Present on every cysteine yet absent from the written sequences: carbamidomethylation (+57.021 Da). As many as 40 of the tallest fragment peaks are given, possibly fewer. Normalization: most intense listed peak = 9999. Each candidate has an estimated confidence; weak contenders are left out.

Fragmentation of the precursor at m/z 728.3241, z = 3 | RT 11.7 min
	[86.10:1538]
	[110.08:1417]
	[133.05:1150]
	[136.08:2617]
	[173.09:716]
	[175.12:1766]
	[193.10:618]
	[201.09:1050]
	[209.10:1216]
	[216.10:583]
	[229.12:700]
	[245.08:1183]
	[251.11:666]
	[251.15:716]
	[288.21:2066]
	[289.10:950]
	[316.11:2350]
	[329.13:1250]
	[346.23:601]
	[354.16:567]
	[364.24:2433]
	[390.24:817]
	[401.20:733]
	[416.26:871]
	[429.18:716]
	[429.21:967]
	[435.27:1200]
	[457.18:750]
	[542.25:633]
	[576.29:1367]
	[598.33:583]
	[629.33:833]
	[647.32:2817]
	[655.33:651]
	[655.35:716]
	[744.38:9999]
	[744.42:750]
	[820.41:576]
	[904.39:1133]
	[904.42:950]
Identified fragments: 175.12 = y1 +R, 288.21 = y2 +L, 416.26 = y3 +Q, 576.29 = y4 +C, 647.32 = y5 +A, 744.38 = y6 +P, 904.42 = y7 +C, 364.24 = b3 +ILH, 435.27 = b4 +A, 598.33 = b5 +Y, 655.35 = b6 +G, 346.23 = b3-H2O, 429.21 = b8-H2O²⁺, 209.10 = internal HA, 245.08 = internal DE, 251.15 = internal LH, 329.13 = internal CPA, 457.18 = internal PACQ, 133.05 = imm C(cam)
Peptide call: ILHAYGYGCDECPACQLR, probability 90%; alternatively ILHAYGYGCNECPACQLR picked at isotope +1, probability 5%
Mods: only the fixed ones; Calculated monoisotopic mass: 2181.9394 Da; Explained intensity: 61%; Backbone bonds with an ion: 11 of 17; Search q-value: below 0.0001; Protein match: 7-cyano-7-deazaguanine synthase (queC, A0A1A9H877); Residues: 201-218; Taxon: Helicobacter pylori; Precursor neutral mass: 2181.950 Da; Residues whose order the peaks leave open: I1-H3, Y7-E11

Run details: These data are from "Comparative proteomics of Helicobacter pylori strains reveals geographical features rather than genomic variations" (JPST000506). Sample conditions: organism: Helicobacter pylori. Digestion enzyme: trypsin.